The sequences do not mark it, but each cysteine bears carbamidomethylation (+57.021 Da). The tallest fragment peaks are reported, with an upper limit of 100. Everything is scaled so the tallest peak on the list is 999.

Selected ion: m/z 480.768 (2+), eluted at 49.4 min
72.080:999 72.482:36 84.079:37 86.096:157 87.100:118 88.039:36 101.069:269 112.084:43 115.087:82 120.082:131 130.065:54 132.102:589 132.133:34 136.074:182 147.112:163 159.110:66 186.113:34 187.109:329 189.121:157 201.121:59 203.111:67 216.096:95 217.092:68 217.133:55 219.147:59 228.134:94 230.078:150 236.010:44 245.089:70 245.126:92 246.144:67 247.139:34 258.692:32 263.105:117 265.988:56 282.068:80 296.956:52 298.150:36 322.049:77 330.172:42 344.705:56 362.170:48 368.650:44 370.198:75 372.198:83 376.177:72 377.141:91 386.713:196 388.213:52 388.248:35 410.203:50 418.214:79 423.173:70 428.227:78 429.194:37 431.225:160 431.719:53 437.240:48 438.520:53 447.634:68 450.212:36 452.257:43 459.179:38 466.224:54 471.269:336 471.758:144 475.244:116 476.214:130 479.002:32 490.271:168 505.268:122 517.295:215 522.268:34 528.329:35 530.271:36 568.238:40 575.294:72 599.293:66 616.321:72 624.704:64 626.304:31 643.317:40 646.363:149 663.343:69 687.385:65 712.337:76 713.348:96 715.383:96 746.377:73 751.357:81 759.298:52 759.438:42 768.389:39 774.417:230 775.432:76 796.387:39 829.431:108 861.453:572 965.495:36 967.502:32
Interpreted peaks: y1+ +L (132.10), y2+ +G (189.12), y3+ +G (246.14), y5+ +PF (490.27), y6+ +R (646.36), y7+ +Q (774.42), y8+ +S (861.45), y8++ (431.23), b2+ +VS (187.11), b4+ +QR (471.27), b6+ +PF (715.38), b7++ +G (386.71), b8+ +G (829.43), y3-H2O+ (228.13), a2+ (159.11), p-H2O++ (471.76), internal SQ (216.10), internal PF-CO (217.13), internal PF (245.13), internal SQR (372.20), imm(V) (72.08), imm(L/I) (86.10), imm(F) (120.08)
Rank 1: VSQRPFGGL (confidence 0.99)
Molecular formula: C43H69N13O12; Backbone bonds with an ion: 7 of 8; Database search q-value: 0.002; Protein match: succinate dehydrogenase (sdhA, I3R8D5); Residues: 108-116; Precursor neutral mass: 959.521 Da; Termini: one end was not made by the enzyme; Residues whose order the peaks leave open: P5-F6

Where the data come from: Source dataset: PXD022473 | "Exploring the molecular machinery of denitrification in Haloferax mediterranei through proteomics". Source species: Haloferax mediterranei ATCC 33500. Experimental condition: strain: R-4 (ATCC 33500); material: membrane fraction (detergent micelles); genotype: wild type; treatment: anaerobic with 50 mM nitrate (denitrifying); time: 6 days anaerobic incubation; medium: 20% salt water with 0.5% yeast extract; extract: Triton X-100 solubilised membrane proteins; method: reversed-phase peptide LC, positive ESI QTOF, Auto MS/MS. The protease here was trypsin. Which fragmentation method? CID.